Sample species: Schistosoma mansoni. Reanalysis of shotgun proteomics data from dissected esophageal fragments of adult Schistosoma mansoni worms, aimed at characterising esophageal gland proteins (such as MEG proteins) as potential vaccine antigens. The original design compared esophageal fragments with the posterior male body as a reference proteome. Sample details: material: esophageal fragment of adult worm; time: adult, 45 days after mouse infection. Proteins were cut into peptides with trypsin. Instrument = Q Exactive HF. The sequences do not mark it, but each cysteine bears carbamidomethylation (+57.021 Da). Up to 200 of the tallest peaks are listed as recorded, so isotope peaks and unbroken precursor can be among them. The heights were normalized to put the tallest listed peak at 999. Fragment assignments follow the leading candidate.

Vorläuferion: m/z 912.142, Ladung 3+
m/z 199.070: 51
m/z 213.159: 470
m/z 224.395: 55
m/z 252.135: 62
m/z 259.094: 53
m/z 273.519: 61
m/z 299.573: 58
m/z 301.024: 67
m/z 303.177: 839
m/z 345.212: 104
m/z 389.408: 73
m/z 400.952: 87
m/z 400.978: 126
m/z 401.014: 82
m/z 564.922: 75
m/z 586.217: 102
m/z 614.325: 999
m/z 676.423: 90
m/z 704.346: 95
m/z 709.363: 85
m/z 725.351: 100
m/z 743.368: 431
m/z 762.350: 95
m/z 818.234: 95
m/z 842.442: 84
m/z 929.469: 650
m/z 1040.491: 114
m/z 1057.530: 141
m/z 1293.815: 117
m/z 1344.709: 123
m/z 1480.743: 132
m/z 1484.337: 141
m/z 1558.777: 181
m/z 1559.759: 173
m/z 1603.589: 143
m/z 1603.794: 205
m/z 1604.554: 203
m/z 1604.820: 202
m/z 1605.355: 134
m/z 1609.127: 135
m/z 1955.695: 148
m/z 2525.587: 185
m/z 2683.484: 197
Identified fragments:
m/z 303.177: y2 +QR
m/z 614.325: y5 +PVD
m/z 743.368: y6 +E
m/z 842.442: y7 +V
m/z 929.469: y8 +S
m/z 1057.530: y9 +Q
m/z 1558.777: y14
m/z 213.159: b2 +LV
m/z 725.351: y6-H2O
m/z 1040.491: y9-NH3
m/z 704.346: internal PQNNLH
Assignment: LVFPQNNLHITSVDVQSVEPVDQR
Confidence: 0.90
PTMs: none | Molecular formula: C120H192N34O39 | Monoisotopic mass: 2733.4086 Da | Intensity explained: 53% | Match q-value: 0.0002 | Observed mass: 2733.404 Da | Residues the ladder does not order: L1-V2, F3-I10, T11-V15, P20-D22, Q23-R24